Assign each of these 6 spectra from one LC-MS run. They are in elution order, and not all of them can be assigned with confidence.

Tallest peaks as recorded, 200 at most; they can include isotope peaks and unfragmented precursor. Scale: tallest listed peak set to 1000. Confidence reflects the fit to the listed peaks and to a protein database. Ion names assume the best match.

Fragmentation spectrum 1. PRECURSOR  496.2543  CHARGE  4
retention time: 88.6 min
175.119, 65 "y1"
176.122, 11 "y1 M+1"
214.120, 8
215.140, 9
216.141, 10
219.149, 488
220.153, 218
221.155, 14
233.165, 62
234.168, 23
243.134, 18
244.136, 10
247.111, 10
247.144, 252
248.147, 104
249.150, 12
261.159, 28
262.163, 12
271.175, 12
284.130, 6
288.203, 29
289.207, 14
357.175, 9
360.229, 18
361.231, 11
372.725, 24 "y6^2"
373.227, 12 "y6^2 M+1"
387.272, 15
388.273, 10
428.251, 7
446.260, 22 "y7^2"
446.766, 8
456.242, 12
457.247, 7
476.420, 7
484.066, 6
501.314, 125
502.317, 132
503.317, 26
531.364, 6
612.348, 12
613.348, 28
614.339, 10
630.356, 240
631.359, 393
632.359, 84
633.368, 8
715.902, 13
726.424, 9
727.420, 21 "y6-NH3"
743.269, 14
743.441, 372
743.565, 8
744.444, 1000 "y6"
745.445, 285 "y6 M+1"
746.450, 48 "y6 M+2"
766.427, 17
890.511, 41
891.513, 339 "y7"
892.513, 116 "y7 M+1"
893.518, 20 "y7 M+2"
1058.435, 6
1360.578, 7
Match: YQEVTNNLEFAKELQR, probability 60%
Observed mass: 1980.988 Da

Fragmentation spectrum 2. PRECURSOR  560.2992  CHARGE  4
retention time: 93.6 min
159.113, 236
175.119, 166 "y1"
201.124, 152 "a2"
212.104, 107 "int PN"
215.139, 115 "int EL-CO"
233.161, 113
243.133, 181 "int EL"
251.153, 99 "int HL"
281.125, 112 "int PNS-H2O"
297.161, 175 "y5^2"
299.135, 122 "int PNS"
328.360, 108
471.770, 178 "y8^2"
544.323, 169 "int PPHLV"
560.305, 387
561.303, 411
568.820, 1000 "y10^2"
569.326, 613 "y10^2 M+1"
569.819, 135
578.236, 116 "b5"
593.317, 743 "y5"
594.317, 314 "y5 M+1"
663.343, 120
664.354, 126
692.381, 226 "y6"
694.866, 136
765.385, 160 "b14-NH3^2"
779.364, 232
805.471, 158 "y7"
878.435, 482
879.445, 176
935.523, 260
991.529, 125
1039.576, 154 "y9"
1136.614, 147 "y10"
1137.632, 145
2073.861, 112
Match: LDGYELPNSLPPHLVPPSHR, probability 90%
Mass error: +3.7 ppm | Share of listed intensity explained: 61% | Observed mass: 2237.168 Da | Order not shown by the fragments: L1-E5, L6-L10, P16-H19

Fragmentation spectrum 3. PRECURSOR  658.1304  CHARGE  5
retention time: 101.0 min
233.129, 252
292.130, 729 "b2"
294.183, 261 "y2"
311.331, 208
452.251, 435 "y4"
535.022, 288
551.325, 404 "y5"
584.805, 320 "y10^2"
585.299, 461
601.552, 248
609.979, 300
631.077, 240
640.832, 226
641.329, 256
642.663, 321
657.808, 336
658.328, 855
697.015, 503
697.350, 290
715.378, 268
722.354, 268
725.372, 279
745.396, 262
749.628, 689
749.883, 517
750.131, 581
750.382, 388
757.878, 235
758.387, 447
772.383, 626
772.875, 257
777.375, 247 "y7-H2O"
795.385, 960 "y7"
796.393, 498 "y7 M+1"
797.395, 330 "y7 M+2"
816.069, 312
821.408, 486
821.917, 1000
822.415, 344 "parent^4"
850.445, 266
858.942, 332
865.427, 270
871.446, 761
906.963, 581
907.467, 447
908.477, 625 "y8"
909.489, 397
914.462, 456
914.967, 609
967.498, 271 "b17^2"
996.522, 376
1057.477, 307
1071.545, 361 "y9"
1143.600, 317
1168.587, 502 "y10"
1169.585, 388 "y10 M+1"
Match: YQPEGGRDAISIFHYAKGQPYIDEVGTFK, probability 90%
Mass error: +1.9 ppm | Share of listed intensity explained: 29% | Observed mass: 3285.616 Da | Order not shown by the fragments: Y1-Q2, P3-K17, G18-Q19, D23-E24, G26-T27, F28-K29

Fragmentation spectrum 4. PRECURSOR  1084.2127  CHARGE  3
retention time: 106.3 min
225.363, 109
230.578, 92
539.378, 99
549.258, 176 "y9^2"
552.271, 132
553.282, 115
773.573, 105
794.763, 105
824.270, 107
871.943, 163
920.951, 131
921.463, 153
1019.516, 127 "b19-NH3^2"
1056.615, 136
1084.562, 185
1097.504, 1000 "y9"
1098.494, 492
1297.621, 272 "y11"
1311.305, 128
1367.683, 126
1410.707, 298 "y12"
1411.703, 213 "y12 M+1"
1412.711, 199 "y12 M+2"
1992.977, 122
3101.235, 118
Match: M[Oxidation]KEIAEAYLGHPVTNAVITVPAYFNDSQR, probability 60%
Observed mass: 3249.616 Da

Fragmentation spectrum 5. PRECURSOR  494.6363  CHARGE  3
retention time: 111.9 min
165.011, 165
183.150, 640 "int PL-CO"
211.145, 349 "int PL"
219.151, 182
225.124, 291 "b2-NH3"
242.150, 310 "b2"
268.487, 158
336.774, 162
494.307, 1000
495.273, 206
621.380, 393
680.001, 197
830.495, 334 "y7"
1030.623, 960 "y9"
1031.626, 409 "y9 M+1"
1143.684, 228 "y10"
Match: IQPLSLEELLAKK, probability 90%
Mass error: +0.4 ppm | Share of listed intensity explained: 59% | Observed mass: 1480.887 Da | Order not shown by the fragments: I1-Q2, S5-L6, E7-K13

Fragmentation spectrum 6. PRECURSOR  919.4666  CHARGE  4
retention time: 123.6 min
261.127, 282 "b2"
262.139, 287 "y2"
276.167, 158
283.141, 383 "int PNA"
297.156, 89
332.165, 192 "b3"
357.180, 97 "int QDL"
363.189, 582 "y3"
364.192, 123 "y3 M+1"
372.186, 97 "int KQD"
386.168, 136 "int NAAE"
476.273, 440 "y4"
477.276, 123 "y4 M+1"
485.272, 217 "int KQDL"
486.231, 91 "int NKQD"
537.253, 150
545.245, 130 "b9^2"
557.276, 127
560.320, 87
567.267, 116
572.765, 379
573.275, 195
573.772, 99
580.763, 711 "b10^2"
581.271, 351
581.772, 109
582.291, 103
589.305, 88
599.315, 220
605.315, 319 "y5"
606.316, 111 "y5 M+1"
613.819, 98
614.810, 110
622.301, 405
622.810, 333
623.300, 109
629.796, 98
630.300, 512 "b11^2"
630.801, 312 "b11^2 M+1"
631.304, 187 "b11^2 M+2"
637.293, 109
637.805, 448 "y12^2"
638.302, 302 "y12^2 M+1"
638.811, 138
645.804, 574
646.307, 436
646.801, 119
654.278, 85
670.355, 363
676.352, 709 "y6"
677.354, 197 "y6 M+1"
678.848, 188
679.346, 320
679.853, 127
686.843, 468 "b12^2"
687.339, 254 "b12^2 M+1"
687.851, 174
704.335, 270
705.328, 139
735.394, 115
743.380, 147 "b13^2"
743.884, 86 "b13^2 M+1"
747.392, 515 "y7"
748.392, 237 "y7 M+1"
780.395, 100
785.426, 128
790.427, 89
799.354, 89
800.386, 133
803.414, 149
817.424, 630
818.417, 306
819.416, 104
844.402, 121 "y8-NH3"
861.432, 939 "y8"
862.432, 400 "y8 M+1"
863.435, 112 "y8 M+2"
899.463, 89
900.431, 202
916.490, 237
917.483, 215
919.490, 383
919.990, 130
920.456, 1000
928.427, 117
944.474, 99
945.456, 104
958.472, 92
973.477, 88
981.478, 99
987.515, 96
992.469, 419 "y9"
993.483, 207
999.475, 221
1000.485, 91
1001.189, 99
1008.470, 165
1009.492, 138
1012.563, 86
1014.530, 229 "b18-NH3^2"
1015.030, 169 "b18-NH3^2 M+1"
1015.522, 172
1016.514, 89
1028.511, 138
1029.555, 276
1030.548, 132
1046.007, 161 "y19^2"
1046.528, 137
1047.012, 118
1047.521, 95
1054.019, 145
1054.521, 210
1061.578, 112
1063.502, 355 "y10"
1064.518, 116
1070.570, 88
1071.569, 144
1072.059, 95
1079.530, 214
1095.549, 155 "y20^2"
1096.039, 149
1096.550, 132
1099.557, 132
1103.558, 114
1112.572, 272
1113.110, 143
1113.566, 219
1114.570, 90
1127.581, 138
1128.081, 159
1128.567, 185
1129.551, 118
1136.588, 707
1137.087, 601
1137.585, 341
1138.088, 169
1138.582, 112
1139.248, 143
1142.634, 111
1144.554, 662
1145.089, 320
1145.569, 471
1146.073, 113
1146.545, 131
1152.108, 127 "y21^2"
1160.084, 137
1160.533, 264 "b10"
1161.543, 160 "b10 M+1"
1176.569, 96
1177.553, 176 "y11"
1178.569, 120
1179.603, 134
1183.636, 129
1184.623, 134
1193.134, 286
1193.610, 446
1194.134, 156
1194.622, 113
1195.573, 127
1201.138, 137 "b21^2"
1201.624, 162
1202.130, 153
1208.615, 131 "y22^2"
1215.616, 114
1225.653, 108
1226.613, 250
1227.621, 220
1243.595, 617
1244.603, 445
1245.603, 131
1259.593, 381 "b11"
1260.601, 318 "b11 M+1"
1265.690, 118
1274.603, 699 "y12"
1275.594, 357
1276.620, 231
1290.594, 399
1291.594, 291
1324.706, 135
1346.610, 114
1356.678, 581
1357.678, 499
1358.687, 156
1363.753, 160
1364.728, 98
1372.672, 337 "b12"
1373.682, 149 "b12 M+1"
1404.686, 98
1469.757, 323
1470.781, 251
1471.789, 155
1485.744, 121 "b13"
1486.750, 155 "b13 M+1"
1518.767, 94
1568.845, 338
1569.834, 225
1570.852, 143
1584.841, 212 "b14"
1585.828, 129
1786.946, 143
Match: M[Oxidation]LAEDELRDAVLLVFANKQDLPNAMNAAEITDK, probability 99%
Mass error: +1.1 ppm | Share of listed intensity explained: 34% | Observed mass: 3673.837 Da | Order not shown by the fragments: M1-L2, E4-D9, F15-L21, D32-K33

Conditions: The sample was obtained from Mus musculus. Digestion was done with trypsin. Fragment spectra were generated by HCD and measured on Orbitrap Exploris 480.